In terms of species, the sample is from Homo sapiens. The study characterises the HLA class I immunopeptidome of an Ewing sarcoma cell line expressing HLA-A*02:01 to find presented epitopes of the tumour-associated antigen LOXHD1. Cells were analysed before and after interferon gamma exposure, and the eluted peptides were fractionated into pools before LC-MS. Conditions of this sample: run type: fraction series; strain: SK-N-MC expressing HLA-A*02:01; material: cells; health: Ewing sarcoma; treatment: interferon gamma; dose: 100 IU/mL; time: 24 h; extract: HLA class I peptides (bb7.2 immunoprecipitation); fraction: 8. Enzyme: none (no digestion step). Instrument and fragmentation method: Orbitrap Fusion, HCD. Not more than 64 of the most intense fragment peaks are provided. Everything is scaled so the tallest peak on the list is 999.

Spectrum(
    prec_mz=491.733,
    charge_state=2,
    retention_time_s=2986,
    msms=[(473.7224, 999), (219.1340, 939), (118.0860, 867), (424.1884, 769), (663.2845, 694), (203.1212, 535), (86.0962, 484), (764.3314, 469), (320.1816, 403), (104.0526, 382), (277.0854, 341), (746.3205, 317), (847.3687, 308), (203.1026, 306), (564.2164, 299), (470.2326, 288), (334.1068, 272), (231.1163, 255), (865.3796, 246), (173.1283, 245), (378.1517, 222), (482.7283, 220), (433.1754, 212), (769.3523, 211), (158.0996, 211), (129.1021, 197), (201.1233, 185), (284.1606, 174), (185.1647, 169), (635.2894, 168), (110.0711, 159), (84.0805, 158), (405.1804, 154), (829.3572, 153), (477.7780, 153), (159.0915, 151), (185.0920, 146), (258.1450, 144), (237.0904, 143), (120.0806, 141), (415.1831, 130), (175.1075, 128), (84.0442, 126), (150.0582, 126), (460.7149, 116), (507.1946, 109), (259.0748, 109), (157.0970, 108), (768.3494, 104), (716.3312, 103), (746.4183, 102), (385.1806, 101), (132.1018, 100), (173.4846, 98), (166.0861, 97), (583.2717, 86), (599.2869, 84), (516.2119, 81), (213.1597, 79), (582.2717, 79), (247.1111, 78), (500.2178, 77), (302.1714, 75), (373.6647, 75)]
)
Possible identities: {"MVM[Oxidation]EGVTTV": 0.65, "M[Oxidation]VMEGVTTV": 0.35}
Positional isomers that this scan does not fully resolve.
Taxon: Homo sapiens; Neutral mass: 981.451 Da
Labelled peaks (best match):
ion	m/z
immonium E-H2O	84.0442
immonium M	104.0526
y(1)+	118.0860
int(GV-CO)	129.1021
int(GV)	157.0970
int(TT-CO)	175.1075
int(TT-H2O)	185.0920
y(2)-H2O+	201.1233
int(TT)	203.1026
a(2)+	203.1212
y(2)+	219.1340
b(2)+	231.1163
int(VM[Oxidation])	247.1111
int(GVT)	258.1450
int(M[Oxidation]E-H2O)	259.0748
int(M[Oxidation]E)	277.0854
y(3)-H2O+	302.1714
y(3)+	320.1816
int(M[Oxidation]EG)	334.1068
b(3)+	378.1517
int(VM[Oxidation]EG)	433.1754
prec-H2O++	482.7283
b(5)-CH4SO+	500.2178
b(4)+	507.1946
b(5)+	564.2164
b(6)-CH4SO+	599.2869
a(6)+	635.2894
b(6)+	663.2845
b(7)-H2O+	746.3205
b(7)+	764.3314
b(8)-H2O+	847.3687
b(8)+	865.3796